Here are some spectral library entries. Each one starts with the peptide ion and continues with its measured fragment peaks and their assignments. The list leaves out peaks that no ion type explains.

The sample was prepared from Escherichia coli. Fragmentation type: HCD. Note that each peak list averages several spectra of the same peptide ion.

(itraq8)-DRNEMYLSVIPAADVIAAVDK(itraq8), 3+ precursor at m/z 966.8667
104.054 12 imm M
136.076 37 imm Y
240.136 22 int. PAA
305.211 44 tag ion
355.163 68 int. PAAD
410.218 6 b4(2+)
451.317 89 y1
454.231 32 int. PAADV
475.739 6 b5(2+)
557.273 39 b6(2+)
566.347 34 y2
567.315 13 int. PAADVI
613.814 42 b7(2+)
648.326 85 b8-H2O(2+)
657.330 100 b8(2+)
665.419 23 y3
697.858 75 b9-H2O(2+)
706.861 33 b9(2+)
707.372 30 b9(2+) M+1
736.450 24 y4
763.402 33 b10(2+)
807.492 40 y5
808.484 14 y5 M+1
920.579 23 y6
940.479 6 b14(2+)
950.458 8 b5
1295.626 16 b8-H2O
1313.635 7 b8
1373.812 39 y11
1384.706 20 a9
1412.723 24 b9
1497.821 22 a10
1525.803 41 b10
Probability: 0.99

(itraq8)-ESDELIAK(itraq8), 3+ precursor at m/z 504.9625
102.056 18 imm E
157.135 6 int. IA-CO
175.072 1 int. SD-CO
185.056 2 int. SD-H2O
185.130 3 int. IA
199.181 5 int. LI-CO
203.067 5 int. SD
226.161 1 y1(2+)
227.176 1 int. LI
245.078 5 int. DE
261.681 2 y2(2+)
305.211 8 tag ion
314.099 1 int. SDE-H2O
332.110 3 int. SDE
406.259 2 a1
434.255 28 b1
451.317 47 y1
493.294 1 a2
503.275 3 b2-H2O
521.287 7 b2
522.355 80 y2
618.307 4 b3-H2O
635.440 16 y3
636.315 56 b3
737.363 19 a4
747.341 2 b4-H2O
748.527 1 y4
765.358 100 b4
850.446 11 a5
860.429 1 b5-H2O
878.442 40 b5
991.521 1 b6
Probability: 0.99

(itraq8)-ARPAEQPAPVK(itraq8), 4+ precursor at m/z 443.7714
101.072 27 imm Q
102.056 8 imm E
266.680 4 b2(2+)
305.212 20 tag ion
306.694 3 b3-NH3(2+)
350.725 8 b4(2+)
415.247 50 b5(2+)
451.319 44 y1
470.766 4 b6-NH3(2+)
479.277 100 b6(2+)
515.328 4 b2-NH3
527.804 7 b7(2+)
550.389 10 y2
563.323 7 b8(2+)
647.443 23 y3
829.488 10 b5
957.549 6 b6
Probability: 0.99